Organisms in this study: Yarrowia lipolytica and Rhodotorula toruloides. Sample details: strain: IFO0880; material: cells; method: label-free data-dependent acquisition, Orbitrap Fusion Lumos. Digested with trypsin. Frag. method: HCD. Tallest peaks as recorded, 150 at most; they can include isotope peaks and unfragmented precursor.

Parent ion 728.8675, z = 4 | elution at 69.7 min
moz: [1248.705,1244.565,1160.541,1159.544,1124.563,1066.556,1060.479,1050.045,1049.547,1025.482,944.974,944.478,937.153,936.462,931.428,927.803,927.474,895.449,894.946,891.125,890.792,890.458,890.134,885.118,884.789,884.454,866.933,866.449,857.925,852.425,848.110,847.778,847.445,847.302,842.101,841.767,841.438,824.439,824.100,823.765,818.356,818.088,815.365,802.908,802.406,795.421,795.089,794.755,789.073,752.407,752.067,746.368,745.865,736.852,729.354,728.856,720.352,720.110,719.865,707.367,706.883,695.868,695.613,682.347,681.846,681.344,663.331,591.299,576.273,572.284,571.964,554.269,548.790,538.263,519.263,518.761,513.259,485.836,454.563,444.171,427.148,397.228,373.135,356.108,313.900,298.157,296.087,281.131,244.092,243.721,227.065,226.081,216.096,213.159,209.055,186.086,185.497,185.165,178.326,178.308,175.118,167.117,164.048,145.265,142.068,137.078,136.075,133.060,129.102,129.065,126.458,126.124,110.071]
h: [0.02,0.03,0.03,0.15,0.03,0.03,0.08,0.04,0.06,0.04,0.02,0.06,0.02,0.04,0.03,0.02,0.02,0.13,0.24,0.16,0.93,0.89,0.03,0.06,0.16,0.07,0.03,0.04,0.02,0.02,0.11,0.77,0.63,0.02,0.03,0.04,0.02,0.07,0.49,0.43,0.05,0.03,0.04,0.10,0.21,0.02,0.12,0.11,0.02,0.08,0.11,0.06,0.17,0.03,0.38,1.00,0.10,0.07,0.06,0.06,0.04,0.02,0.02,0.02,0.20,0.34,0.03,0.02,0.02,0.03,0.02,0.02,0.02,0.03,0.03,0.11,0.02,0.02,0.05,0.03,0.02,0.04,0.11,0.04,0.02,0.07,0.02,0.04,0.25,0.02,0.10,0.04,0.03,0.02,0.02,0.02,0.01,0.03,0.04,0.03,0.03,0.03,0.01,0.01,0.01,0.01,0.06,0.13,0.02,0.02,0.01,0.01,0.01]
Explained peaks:
immonium Y	136.08
immonium Y isotope	137.08
y1+	175.12
int LV-CO	185.17
int GQ	186.09
int LV	213.16
a2+	216.10
b2-H2O+	226.08
b2-NH3+	227.07
b2+	244.09
b3-NH3+	356.11
b3+	373.14
b4-NH3+	427.15
b4+	444.17
y11+++	454.56
b9++	513.26
y8++	518.76
y8++ isotope	519.26
y4+	538.26
b10-NH3++	554.27
y9++	576.27
b11++	591.30
y11++	681.34
y11++ isotope	681.85
y11++ 2nd isotope	682.35
y12-H2O++	736.85
y12++	745.87
y12++ isotope	746.37
y19+++	752.07
y19+++ isotope	752.41
y20+++	794.76
y20+++ isotope	795.09
y20+++ 2nd isotope	795.42
y13++	802.41
y13++ isotope	802.91
b7+	815.37
y21+++	823.77
y21+++ isotope	824.10
y21+++ 2nd isotope	824.44
y22+++	847.45
y22+++ isotope	847.78
y22+++ 2nd isotope	848.11
y14-NH3++	857.93
y23+++	890.46
y23+++ isotope	890.79
y23+++ 2nd isotope	891.13
y15++	894.95
y15++ isotope	895.45
y16++	944.48
y16++ isotope	944.97
y18++	1049.55
y18++ isotope	1050.05
b10+	1124.56
Plausible peptides:
1. DQEASQRPLVGQLEPLDNLRDEYAR, firm, 99%
Calculated monoisotopic mass: 2911.4424 Da
Error: -0.5 ppm